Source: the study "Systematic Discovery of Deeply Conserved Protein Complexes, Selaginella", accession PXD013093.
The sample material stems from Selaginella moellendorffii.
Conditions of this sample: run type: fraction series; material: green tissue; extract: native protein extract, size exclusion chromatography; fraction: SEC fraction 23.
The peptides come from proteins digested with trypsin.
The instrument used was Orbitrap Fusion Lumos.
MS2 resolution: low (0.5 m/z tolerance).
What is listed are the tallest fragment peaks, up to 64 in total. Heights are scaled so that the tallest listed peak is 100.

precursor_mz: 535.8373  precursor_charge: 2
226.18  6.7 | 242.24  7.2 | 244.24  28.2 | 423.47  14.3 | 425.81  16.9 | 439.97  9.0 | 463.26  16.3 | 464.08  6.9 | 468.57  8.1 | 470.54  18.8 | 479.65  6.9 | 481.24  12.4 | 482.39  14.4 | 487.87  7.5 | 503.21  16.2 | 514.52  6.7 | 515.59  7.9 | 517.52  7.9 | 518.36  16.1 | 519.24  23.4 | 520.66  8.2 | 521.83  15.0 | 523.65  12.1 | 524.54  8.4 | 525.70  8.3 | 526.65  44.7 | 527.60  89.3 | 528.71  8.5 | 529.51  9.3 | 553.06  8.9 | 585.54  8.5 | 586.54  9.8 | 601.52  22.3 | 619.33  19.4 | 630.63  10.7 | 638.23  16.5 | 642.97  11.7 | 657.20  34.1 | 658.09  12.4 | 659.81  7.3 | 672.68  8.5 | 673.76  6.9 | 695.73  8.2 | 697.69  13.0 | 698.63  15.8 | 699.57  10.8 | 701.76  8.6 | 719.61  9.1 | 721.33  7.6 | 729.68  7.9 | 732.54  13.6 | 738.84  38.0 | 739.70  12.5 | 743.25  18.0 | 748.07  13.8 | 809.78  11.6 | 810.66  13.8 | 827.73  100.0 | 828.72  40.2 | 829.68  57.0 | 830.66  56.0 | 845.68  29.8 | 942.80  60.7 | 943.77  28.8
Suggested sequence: KLMLDLIPK
Conf.: 99%
Mods: none; Formula: C50H91N11O12S; Backbone bonds with an ion: 6 of 8; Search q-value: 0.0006; Residues the ladder does not order: P8-K9
Annotation:
244.24: y2
470.54: y4
585.54: y5
698.63: y6
829.68: y7
942.80: y8
242.24: b2
601.52: b5
827.73: b7
226.18: y2-H2O
468.57: b4-H2O
810.66: b7-NH3
526.65: prec-H2O++
828.72: b7 iso1
943.77: y8 iso1